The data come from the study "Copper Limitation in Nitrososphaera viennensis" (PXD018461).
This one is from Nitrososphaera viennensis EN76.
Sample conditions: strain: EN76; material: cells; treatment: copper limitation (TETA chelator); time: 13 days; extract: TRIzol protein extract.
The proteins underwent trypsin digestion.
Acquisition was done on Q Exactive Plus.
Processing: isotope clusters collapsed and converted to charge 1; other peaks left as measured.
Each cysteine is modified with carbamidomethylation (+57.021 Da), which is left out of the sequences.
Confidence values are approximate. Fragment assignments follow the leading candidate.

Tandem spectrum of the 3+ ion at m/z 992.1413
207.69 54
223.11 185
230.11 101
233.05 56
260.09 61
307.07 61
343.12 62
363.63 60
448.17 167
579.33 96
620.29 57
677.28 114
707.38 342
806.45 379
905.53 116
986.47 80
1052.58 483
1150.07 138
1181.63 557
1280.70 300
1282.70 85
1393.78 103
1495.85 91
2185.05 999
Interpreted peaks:
ion	m/z
y(4)	579.33
y(5) +Q	707.38
y(6) +V	806.45
y(7) +V	905.53
y(8) +F	1052.58
y(9) +E	1181.63
y(10) +V	1280.70
y(11) +L	1393.78
y(19)	2185.05
b(5)	448.17
b(7) +TQ	677.28
precursor-NH3 3+	986.47
internal-TQ	230.11
internal-SGD	260.09
First choice: STSGDTQLGGTDMDNTLVEFVVQEFRK
Confidence: probable, 90%
Share of listed intensity explained: 82%
Bond coverage: 11 of 26
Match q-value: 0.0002
Species: Nitrososphaera viennensis
Observed mass: 2973.402 Da
Residues whose order the peaks leave open: S1-D5, T6-Q7, G9-T16, E24-K27